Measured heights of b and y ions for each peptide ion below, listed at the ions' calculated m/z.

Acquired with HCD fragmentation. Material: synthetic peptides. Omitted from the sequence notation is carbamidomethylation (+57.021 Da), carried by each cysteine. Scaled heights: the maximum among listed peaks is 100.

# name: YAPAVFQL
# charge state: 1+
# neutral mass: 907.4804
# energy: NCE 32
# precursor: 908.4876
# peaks
235.11, 18 b2
260.16, 35 y2
332.16, 41 b3
403.20, 92 b4
407.23, 40 y3
502.27, 61 b5
506.30, 8 y4
649.33, 24 b6
674.39, 100 y6
777.39, 7 b7
//

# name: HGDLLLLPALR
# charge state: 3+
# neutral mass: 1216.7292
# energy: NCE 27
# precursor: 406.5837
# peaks
175.12, 6 y1
195.09, 1 b2
228.65, 28 y4 2+
285.19, 2 y5 2+
288.20, 3 y2
310.11, 5 b3
359.24, 9 y3
423.20, 15 b4
456.29, 100 y4
536.28, 41 b5
569.38, 11 y5
649.37, 51 b6
682.46, 5 y6
762.45, 2 b7
//

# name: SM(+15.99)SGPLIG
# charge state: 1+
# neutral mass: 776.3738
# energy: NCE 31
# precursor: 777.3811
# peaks
189.12, 15 y2
235.07, 79 b2
302.21, 11 y3
322.11, 26 b3
379.13, 48 b4
399.26, 100 y4
456.28, 17 y5
476.18, 18 b5
589.27, 98 b6
702.35, 61 b7
//

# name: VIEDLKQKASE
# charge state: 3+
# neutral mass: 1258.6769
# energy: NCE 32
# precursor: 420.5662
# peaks
148.06, 56 y1
213.16, 33 b2
235.09, 100 y2
345.69, 21 y6 2+
402.23, 47 y7 2+
434.22, 49 y4
459.75, 46 y8 2+
524.27, 77 y9 2+
562.28, 57 y5
580.81, 59 y10 2+
690.38, 68 y6
803.46, 30 y7
918.49, 44 y8
1047.53, 22 y9
//

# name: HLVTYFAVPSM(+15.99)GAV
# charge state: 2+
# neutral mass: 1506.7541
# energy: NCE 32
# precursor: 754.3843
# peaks
118.09, 4 y1
189.12, 3 y2
246.14, 3 y3
251.15, 22 b2
350.22, 17 b3
393.18, 7 y4
416.72, 3 b7 2+
451.27, 7 b4
466.26, 2 b8 2+
480.21, 6 y5
577.27, 100 y6
614.33, 12 b5
676.33, 6 y7
761.40, 16 b6
832.44, 55 b7
931.50, 60 b8
//

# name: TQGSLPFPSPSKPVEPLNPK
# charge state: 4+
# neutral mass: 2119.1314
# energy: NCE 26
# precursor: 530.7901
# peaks
230.11, 19 b2
244.17, 9 y2
284.68, 2 y5 2+
358.21, 4 y3
447.26, 4 y8 2+
463.93, 48 y13 3+
487.25, 52 b5
511.31, 3 y9 2+
545.30, 8 y15 3+
554.82, 3 y10 2+
568.35, 11 y5
584.30, 17 b6
603.35, 41 y11 2+
646.86, 19 y12 2+
695.39, 100 y13 2+
697.39, 4 y6
731.37, 5 b7
768.92, 7 y14 2+
817.45, 10 y15 2+
893.51, 26 y8
1021.60, 2 y9
//

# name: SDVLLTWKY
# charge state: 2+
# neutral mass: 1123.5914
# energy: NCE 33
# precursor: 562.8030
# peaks
182.08, 100 y1
203.07, 31 b2
302.13, 91 b3
310.18, 56 y2
415.22, 23 b4
496.26, 23 y3
597.30, 38 y4
710.39, 37 y5
823.47, 36 y6
922.54, 12 y7
//

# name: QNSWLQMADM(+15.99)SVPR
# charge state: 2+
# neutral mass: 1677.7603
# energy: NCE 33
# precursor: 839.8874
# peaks
175.12, 16 y1
243.11, 16 b2
272.17, 100 y2
330.14, 13 b3
371.24, 9 y3
458.27, 12 y4
516.22, 4 b4
525.74, 2 y9 2+
605.31, 18 y5
629.30, 2 b5
720.33, 15 y6
791.37, 27 y7
922.41, 21 y8
1050.47, 26 y9
1163.55, 16 y10
1349.63, 6 y11
1436.67, 6 y12
//

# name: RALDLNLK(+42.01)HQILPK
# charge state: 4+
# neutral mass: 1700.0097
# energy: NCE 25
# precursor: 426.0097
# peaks
147.11, 3 y1
228.15, 12 b2
228.63, 1 b4 2+
244.17, 32 y2
340.22, 4 y8 3+
341.23, 19 b3
357.25, 7 y3
368.23, 8 y6 2+
378.23, 2 y9 3+
415.93, 2 y10 3+
453.28, 28 y7 2+
456.26, 100 b4
470.33, 2 y4
509.82, 30 y8 2+
552.32, 1 b9 2+
566.85, 32 y9 2+
569.34, 22 b5
598.39, 4 y5
623.39, 4 y10 2+
672.89, 4 b11 2+
680.90, 1 y11 2+
683.38, 15 b6
735.45, 10 y6
796.47, 1 b7
905.56, 2 y7
//

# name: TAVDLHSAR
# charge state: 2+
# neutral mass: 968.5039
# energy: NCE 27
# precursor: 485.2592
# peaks
173.09, 68 b2
175.12, 4 y1
235.63, 5 y4 2+
246.16, 4 y2
272.16, 11 b3
292.17, 14 y5 2+
333.19, 23 y3
349.68, 19 y6 2+
387.19, 18 b4
399.22, 100 y7 2+
434.74, 35 y8 2+
470.25, 51 y4
500.27, 4 b5
583.33, 32 y5
637.33, 5 b6
698.36, 84 y6
724.36, 2 b7
797.43, 64 y7
868.46, 5 y8
//

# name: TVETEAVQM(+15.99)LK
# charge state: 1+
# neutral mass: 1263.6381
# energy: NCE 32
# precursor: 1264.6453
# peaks
201.12, 17 b2
330.17, 21 b3
407.23, 59 y3
431.21, 8 b4
535.29, 80 y4
560.26, 30 b5
631.29, 100 b6
634.36, 51 y5
705.40, 39 y6
730.36, 63 b7
858.42, 35 b8
935.49, 30 y8
1005.46, 27 b9
1064.53, 19 y9
//

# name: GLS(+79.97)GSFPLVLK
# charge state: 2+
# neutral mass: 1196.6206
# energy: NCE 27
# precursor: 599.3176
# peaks
147.11, 32 y1
171.11, 37 b2
260.20, 61 y2
338.11, 30 b3
359.27, 20 y3
472.35, 4 y4
482.16, 4 b5
514.26, 4 y9 2+
569.40, 100 y5
570.81, 4 y10 2+
716.47, 80 y6
803.50, 40 y7
860.52, 66 y8
1027.52, 81 y9
//